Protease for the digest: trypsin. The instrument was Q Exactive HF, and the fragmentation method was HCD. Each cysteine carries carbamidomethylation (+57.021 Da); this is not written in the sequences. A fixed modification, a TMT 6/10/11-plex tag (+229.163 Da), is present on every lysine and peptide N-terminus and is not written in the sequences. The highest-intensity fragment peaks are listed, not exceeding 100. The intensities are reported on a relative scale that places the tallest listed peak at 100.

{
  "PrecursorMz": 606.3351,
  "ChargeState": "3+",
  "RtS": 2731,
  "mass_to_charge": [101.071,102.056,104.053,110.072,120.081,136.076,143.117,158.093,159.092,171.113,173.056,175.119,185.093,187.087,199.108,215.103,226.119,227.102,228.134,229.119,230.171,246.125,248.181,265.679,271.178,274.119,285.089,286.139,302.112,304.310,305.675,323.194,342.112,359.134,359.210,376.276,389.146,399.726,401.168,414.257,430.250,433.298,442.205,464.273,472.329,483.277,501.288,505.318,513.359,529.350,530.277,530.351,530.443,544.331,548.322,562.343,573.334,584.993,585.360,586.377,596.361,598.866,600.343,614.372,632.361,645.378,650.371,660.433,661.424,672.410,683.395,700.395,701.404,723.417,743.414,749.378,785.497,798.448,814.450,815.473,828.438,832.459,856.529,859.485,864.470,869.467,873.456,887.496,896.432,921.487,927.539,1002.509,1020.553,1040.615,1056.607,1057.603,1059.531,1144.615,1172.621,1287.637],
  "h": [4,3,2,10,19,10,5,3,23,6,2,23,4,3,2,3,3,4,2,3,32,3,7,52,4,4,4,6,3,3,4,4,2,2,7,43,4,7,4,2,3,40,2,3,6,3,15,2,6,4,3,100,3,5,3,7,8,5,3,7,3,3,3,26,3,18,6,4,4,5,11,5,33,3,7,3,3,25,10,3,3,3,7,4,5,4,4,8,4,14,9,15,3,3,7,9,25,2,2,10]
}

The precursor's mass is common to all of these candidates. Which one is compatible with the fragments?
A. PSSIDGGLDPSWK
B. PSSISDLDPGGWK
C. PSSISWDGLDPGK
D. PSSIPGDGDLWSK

Option C, PSSISWDGLDPGK. Matched b and y fragment ions: 4 for A, 5 for B, 14 for C and 4 for D.

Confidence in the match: near certain
Peak assignments: 530.351 [y3+], 265.679 [y3++], 376.276 [y1+], 433.298 [y2+], 701.404 [b5+], 230.171 [cleaved tag], 614.372 [b4+], 1059.531 [b8+], 159.092 [immonium W], 645.378 [y4+], 1002.509 [b7+], 501.288 [b3+], 683.395 [b5-H2O+], 1287.637 [b10+], 586.377 [a4+], 171.113 [int. GL], 286.139 [int. DGL], 143.117 [int. GL-CO], 401.168 [int. DGLD], 274.119 [int. SW], 389.146 [int. SWD], 323.194 [y4++], 869.467 [b6-H2O+], 246.125 [int. SW-CO], 596.361 [b4-H2O+], 483.277 [b3-H2O+], 229.119 [int. LD], 302.112 [int. WD], 1172.621 [b9+], 359.134 [int. WDG], 173.056 [int. DG], 1144.615 [a9+], 414.257 [b2+]